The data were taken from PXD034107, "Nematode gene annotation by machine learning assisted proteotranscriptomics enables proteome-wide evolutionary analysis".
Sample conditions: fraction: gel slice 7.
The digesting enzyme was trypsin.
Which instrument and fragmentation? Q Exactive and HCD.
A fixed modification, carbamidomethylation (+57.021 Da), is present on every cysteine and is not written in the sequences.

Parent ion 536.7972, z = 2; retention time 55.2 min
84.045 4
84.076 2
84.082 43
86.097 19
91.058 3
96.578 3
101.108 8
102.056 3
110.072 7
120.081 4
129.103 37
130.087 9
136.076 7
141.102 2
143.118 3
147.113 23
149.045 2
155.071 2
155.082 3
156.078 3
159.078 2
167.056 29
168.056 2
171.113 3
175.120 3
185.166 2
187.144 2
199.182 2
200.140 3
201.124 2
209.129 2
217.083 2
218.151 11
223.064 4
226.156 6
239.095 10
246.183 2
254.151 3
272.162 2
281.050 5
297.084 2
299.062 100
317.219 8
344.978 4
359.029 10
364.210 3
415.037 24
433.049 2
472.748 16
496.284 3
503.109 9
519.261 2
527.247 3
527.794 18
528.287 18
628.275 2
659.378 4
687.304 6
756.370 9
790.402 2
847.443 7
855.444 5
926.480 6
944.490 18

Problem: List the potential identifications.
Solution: KPGMGVADVAK (secure)

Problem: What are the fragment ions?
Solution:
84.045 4 n/a
84.076 2 n/a
84.082 43 imm K-NH3
86.097 19 n/a
91.058 3 n/a
96.578 3 n/a
101.108 8 a1
102.056 3 n/a
110.072 7 n/a
120.081 4 n/a
129.103 37 y1-H2O
130.087 9 y1-NH3
136.076 7 n/a
141.102 2 n/a
143.118 3 n/a
147.113 23 y1
149.045 2 n/a
155.071 2 n/a
155.082 3 n/a
156.078 3 n/a
159.078 2 n/a
167.056 29 n/a
168.056 2 n/a
171.113 3 n/a
175.120 3 n/a
185.166 2 n/a
187.144 2 n/a
199.182 2 n/a
200.140 3 y2-H2O
201.124 2 y2-NH3
209.129 2 b2-NH3
217.083 2 n/a
218.151 11 y2
223.064 4 n/a
226.156 6 b2
239.095 10 n/a
246.183 2 n/a
254.151 3 n/a
272.162 2 n/a
281.050 5 n/a
297.084 2 n/a
299.062 100 n/a
317.219 8 y3
344.978 4 n/a
359.029 10 n/a
364.210 3 n/a
415.037 24 n/a
433.049 2 n/a
472.748 16 y10²⁺
496.284 3 n/a
503.109 9 n/a
519.261 2 n/a
527.247 3 n/a
527.794 18 parent-H2O²⁺
528.287 18 parent-NH3²⁺
628.275 2 n/a
659.378 4 y7
687.304 6 n/a
756.370 9 b8
790.402 2 n/a
847.443 7 y9
855.444 5 b9
926.480 6 b10
944.490 18 y10

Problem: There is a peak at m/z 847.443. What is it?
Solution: It is y9 at m/z 847.443: the last 9 residues (GMGVADVAK), charge 1+.

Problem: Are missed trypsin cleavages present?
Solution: None were missed.